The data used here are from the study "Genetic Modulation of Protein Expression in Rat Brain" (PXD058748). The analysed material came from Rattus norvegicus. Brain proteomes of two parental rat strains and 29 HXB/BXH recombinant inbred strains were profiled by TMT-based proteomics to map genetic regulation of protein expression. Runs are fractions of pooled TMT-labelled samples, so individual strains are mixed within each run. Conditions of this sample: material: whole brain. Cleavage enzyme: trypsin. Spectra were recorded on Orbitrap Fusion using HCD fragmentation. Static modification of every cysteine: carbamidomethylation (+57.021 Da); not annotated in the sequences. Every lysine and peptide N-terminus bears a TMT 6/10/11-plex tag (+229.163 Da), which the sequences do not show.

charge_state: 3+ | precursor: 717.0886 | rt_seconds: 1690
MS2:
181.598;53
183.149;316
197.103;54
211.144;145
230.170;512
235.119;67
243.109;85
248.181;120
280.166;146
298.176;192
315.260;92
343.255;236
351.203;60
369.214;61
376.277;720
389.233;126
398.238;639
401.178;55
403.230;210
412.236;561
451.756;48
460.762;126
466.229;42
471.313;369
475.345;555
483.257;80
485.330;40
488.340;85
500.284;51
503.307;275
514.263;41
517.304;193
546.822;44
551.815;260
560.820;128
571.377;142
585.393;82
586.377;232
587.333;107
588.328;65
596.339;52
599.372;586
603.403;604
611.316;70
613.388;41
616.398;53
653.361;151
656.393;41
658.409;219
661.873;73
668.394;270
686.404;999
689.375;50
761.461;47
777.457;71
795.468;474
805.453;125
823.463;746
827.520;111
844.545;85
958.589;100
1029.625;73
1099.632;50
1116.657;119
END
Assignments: 376.277 y(1); 475.345 y(2); 603.403 y(3); 844.545 y(5); 958.589 y(6); 1029.625 y(7); 1116.657 y(8); 343.255 b(1); 471.313 b(2); 599.372 b(3); 686.404 b(4); 823.463 b(5); 412.236 b(5)^2+; 460.762 b(6)^2+; 517.304 b(7)^2+; 560.820 b(8)^2+; 596.339 b(9)^2+; 653.361 b(10)^2+; 585.393 y(3)-H2O; 586.377 y(3)-NH3; 827.520 y(5)-NH3; 1099.632 y(8)-NH3; 668.394 b(4)-H2O; 805.453 b(5)-H2O; 403.230 b(5)-H2O^2+; 451.756 b(6)-H2O^2+; 551.815 b(8)-H2O^2+; 587.333 b(9)-H2O^2+; 315.260 a(1); 571.377 a(3); 658.409 a(4); 795.468 a(5); 183.149 int PL-CO; 211.144 int PL; 235.119 int HP; 243.109 int NQ; 280.166 int PLS-H2O; 298.176 int PLS; 369.214 int PLSA; 401.178 int SANQ; 483.257 int PLSAN; 611.316 int PLSANQ; 230.170 intact tag
Leading candidate: LQQSHPLSANQIQVK
P(correct): 99%
Modified residues: only the fixed ones
Formula: C89[13C]8H163N25[15N]2O27
Precursor error: +0.9 ppm
Intensity explained: 84%
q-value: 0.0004
Precursor neutral mass: 2148.244 Da